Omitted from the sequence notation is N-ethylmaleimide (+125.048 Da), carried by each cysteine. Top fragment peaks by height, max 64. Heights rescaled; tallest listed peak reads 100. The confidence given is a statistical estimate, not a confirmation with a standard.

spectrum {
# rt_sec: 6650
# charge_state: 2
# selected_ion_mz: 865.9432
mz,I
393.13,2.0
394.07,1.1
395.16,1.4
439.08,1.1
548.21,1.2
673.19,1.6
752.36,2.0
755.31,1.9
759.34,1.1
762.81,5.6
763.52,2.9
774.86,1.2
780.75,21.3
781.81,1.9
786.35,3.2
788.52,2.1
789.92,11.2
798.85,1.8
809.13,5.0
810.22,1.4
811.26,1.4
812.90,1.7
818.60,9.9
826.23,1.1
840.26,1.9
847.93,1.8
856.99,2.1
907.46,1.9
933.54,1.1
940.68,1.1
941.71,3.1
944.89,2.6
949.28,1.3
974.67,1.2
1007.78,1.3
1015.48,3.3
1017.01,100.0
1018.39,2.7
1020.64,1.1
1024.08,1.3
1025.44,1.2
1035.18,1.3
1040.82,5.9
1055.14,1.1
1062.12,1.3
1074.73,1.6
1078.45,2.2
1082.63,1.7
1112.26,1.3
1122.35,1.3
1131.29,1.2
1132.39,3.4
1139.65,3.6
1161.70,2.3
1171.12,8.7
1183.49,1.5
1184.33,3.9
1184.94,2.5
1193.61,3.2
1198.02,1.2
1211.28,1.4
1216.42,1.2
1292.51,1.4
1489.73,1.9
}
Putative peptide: LPCVEDYLSAILNR
Assignment confidence: 0.90
PTMs: only the fixed ones
Monoisotopic mass: 1729.8709 Da
Precursor mass error: +0.5 ppm
Bonds covered: 2 of 13
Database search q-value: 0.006
Precursor neutral mass: 1729.872 Da
Order not fixed by the main ion series: L1-V4, E5-Y7, L8-R14
Explained peaks: y7 at 786.35, parent-H2O^2 at 856.99, y10 at 1193.61

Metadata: The peptides result from digestion with trypsin. These are CID spectra acquired on Orbitrap Fusion Lumos. Fragment tolerance: 0.5 m/z.